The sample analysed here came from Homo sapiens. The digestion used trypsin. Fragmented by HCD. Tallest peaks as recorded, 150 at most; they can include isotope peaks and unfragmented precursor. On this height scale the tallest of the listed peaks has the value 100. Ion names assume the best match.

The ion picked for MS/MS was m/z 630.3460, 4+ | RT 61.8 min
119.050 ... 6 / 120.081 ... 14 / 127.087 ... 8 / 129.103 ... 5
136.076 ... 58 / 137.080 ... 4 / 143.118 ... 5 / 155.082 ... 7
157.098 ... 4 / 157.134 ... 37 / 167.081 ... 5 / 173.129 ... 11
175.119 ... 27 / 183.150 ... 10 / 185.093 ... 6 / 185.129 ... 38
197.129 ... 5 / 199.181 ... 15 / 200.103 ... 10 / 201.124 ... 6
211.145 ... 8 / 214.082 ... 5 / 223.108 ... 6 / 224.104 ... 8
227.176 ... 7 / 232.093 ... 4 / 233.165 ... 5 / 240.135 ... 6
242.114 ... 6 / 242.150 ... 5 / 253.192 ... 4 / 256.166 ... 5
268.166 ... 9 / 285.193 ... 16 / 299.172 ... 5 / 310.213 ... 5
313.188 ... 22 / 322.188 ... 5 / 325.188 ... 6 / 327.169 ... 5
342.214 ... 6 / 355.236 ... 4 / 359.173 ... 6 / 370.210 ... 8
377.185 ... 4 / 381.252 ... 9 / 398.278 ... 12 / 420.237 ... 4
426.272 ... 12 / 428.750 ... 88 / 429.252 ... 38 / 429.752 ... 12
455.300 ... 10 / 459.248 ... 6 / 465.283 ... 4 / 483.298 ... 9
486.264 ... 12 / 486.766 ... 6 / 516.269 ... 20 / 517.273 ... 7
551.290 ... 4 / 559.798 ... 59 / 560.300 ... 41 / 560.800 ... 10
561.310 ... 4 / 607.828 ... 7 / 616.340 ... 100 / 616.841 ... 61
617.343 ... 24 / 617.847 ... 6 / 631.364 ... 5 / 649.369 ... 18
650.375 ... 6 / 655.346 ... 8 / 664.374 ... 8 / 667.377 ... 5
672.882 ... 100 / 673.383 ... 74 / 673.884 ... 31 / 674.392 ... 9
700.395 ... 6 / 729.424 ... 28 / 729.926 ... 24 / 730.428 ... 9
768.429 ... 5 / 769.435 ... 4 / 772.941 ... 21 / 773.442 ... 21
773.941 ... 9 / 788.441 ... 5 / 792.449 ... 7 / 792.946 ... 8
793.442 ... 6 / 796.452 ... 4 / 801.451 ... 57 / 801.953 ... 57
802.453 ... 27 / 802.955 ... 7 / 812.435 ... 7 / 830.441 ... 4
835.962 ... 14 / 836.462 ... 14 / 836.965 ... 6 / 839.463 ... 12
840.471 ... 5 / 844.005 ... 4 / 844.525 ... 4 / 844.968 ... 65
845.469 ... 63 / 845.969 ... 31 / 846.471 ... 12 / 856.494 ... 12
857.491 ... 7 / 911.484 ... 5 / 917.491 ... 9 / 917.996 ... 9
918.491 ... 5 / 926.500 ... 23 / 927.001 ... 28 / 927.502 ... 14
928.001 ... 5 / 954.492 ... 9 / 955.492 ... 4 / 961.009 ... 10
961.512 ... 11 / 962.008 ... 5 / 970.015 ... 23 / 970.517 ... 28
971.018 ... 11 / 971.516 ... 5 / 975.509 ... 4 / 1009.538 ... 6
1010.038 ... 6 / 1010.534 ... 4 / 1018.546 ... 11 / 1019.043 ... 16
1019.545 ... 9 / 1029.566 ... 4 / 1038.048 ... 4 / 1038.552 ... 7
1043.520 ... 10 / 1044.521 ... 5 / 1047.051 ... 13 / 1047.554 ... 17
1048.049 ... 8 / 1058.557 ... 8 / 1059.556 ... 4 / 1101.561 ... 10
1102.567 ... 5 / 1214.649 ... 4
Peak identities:
120.081 Imm-F
127.087 int(GP-CO)
136.076 Imm-Y
137.080 Imm-Y 13C
155.082 int(GP)
157.098 int(PS-CO)
157.134 a2
167.081 int(PS-H2O)
173.129 int(SL-CO)
175.119 y1
185.093 int(PS)
185.129 b2
199.181 int(LL-CO)
200.103 int(AAG)
201.124 int(SL)
214.082 int(SGS-H2O)
224.104 int(GPS-H2O)
227.176 int(LL)
232.093 int(SGS)
242.114 int(GPS)
242.150 int(AGL)
256.166 b3
268.166 int(LGP)
285.193 a4
299.172 int(AGLG)
313.188 b4
322.188 y2
325.188 int(GLGP)
398.278 a5
420.237 y7-NH3 2+
426.272 b5
428.750 y7 2+
429.252 y7 2+ 13C
429.752 y7 2+ 13C2
455.300 a6
459.248 y3
465.283 b6-H2O
483.298 b6
486.264 y8 2+
486.766 y8 2+ 13C
516.269 y4
517.273 y4 13C
551.290 y9-NH3 2+
559.798 y9 2+
560.300 y9 2+ 13C
560.800 y9 2+ 13C2
607.828 y10-NH3 2+
616.340 y10 2+
616.841 y10 2+ 13C
617.343 y10 2+ 13C2
617.847 y10 2+ 13C3
649.369 b8-H2O
650.375 b8-H2O 13C
655.346 y5-NH3
664.374 y11-NH3 2+
667.377 b8
672.882 y11 2+
673.383 y11 2+ 13C
673.884 y11 2+ 13C2
674.392 y11 2+ 13C3
729.424 y12 2+
729.926 y12 2+ 13C
730.428 y12 2+ 13C2
768.429 y6-NH3
769.435 y6-NH3 13C
772.941 y13 2+
773.442 y13 2+ 13C
773.941 y13 2+ 13C2
792.449 y14-H2O 2+
792.946 y14-NH3 2+
793.442 y14-NH3 2+ 13C
801.451 y14 2+
801.953 y14 2+ 13C
802.453 a9
812.435 b9-H2O
830.441 b9
835.962 y15-H2O 2+
836.462 y15-H2O 2+ 13C
836.965 y15-H2O 2+ 13C2
839.463 y7-NH3
840.471 y7-NH3 13C
844.968 y15 2+
845.469 y15 2+ 13C
845.969 y15 2+ 13C2
846.471 y15 2+ 13C3
856.494 y7
857.491 y7 13C
926.500 y16 2+
927.001 y16 2+ 13C
927.502 y16 2+ 13C2
928.001 y16 2+ 13C3
954.492 y8-NH3
955.492 y8-NH3 13C
961.009 y17-H2O 2+
961.512 y17-H2O 2+ 13C
962.008 y17-H2O 2+ 13C2
970.015 y17 2+
970.517 y17 2+ 13C
971.018 y17 2+ 13C2
971.516 y17 2+ 13C3
1009.538 y18-H2O 2+
1010.038 y18-H2O 2+ 13C
1010.534 y18-H2O 2+ 13C2
1018.546 y18 2+
1019.043 y18 2+ 13C
1019.545 y18 2+ 13C2
1038.048 y19-H2O 2+
1038.552 y19-H2O 2+ 13C
1043.520 b12-H2O
1044.521 b12-H2O 13C
1047.051 y19 2+
1047.554 y19 2+ 13C
1048.049 y19 2+ 13C2
1101.561 y9-NH3
1102.567 y9-NH3 13C
1214.649 y10-NH3
Candidate: IAAGLGPSYSGSLLLFDALRGHFR
How sure: very high, 99%
Formula: C116H180N32O31
Precursor error: +2.2 ppm
Bond coverage: 20 of 23
Source protein: Adenylyltransferase and sulfurtransferase MOCS3 (MOCS3, O95396)
Protein's organism: Homo sapiens
Neutral mass: 2517.355 Da
Order not shown by the fragments: I1-A2, A18-R20